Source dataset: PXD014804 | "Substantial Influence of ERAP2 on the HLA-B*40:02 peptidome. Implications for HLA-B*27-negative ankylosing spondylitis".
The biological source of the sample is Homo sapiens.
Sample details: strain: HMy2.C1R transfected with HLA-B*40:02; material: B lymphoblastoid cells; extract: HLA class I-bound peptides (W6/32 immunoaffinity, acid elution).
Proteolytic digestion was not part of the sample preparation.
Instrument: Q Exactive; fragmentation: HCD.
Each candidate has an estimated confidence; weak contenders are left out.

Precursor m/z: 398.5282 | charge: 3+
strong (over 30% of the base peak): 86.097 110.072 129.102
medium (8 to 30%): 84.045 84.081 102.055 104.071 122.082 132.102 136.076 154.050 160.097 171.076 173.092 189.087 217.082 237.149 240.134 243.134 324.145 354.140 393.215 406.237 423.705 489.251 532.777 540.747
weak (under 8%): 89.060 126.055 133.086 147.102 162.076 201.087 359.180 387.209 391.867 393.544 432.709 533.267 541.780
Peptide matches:
1. SEHWHQKEL, 0.90
Mods: none | Monoisotopic mass: 1192.5625 Da | Bond coverage: 3 of 8 | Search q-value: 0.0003 | Precursor neutral mass: 1192.563 Da
Peak assignments: [(84.045, "imm E-H2O"), (84.081, "imm K-NH3"), (86.097, "imm L/I"), (102.055, "imm E"), (110.072, "imm H"), (132.102, "y1"), (189.087, "a2"), (217.082, "b2"), (243.134, "y2-H2O"), (354.140, "b3"), (489.251, "y7++")]